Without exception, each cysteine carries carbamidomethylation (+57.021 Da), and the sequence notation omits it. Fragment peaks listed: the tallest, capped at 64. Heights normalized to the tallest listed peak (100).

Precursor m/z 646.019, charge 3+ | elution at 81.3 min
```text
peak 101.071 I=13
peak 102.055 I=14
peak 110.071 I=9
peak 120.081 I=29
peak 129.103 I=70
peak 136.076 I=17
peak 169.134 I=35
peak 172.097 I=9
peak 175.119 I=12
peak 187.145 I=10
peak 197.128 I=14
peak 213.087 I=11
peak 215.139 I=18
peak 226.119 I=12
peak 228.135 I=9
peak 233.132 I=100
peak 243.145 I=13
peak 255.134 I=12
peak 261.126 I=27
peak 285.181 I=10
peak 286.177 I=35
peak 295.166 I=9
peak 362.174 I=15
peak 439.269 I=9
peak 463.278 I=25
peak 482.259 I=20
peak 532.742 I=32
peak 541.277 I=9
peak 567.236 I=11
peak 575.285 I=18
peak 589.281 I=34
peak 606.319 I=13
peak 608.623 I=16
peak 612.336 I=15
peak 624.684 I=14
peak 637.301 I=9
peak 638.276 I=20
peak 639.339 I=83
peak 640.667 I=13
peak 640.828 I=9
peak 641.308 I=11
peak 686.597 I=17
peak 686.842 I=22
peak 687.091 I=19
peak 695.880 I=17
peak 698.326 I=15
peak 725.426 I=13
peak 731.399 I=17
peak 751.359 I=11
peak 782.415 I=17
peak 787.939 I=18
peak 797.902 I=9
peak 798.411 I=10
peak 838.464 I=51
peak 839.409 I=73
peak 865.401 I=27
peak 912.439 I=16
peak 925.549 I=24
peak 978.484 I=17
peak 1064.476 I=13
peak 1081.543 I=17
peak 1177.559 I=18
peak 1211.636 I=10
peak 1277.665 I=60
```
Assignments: y7 839.409 | y9 1081.543 | y9^2+ 541.277 | y11 1277.665 | y11^2+ 639.339 | y12^2+ 695.880 | y13^2+ 731.399 | y14^2+ 787.939 | y15^2+ 838.464 | b2 261.126 | b3 362.174 | b2-64 197.128 | a2 233.132 | p-64^3+ 624.684 | int. TLA 286.177 | int. PVNK 439.269 | imm. E 102.055 | imm. F 120.081
Suggested sequence: M[+15.9949]ITLAIPVNKPGRFESF (90%)
Matched intensity: 44%
Cleavages seen: 7 of 16
Measured neutral mass: 1935.035 Da
Peptide ends: one end was not made by the enzyme
Order not shown by the fragments: M1-I2, P7-V8, N9-K10, P11-F17

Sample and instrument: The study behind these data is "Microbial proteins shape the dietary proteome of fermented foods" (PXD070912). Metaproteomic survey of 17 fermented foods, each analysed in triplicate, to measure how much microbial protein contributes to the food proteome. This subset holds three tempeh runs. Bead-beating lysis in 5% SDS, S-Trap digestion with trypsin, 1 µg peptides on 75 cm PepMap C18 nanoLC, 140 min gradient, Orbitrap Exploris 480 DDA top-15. Sample conditions: material: tempeh; extract: SDS lysate, S-Trap tryptic peptides. The sample was digested using trypsin. Measured on Orbitrap Exploris 480 (HCD).